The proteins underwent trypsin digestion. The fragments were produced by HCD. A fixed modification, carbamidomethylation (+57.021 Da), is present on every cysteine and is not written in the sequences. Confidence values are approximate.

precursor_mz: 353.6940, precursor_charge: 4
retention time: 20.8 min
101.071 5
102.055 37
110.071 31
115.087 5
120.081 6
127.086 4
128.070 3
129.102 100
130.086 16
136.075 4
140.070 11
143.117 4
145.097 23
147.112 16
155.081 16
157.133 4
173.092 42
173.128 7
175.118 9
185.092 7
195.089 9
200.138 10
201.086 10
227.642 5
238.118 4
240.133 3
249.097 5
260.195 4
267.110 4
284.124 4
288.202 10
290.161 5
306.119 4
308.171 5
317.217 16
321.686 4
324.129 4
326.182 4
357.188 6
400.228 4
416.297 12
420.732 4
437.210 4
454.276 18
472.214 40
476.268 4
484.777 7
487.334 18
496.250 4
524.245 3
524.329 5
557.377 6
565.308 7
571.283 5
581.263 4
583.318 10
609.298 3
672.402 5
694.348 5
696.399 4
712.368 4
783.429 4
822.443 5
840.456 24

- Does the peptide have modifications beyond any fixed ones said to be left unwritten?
  No, none to report.

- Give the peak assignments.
  147.11 (y1 +K) | 260.20 (y2 +L) | 317.22 (y3 +G) | 454.28 (y4 +H) | 227.64 (y4^2+) | 583.32 (y5 +E) | 696.40 (y6 +I) | 783.43 (y7 +S) | 840.46 (y8 +G) | 420.73 (y8^2+) | 484.78 (y9^2+ +K) | 201.09 (b2 +AE) | 129.10 (y1-H2O) | 130.09 (y1-NH3) | 565.31 (y5-H2O) | 822.44 (y8-H2O) | 476.27 (y9-NH3^2+) | 284.12 (b3-H2O) | 173.09 (a2) | 306.12 (internal EHG-H2O) | 308.17 (internal HGL) | 324.13 (internal EHG) | 437.21 (internal IEHG) | 102.06 (imm E) | 110.07 (imm H)

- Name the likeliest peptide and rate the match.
  AETAAKGSIEHGLK (99%)

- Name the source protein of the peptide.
  Small ribosomal subunit protein uS11 (rpsK, P04969), residues 69 to 82.

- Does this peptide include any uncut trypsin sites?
  1 found, after K6.

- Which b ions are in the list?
  b2.

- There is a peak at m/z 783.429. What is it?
  What appears at m/z 783.429 is y7, namely the last 7 residues (SIEHGLK), charge 1+.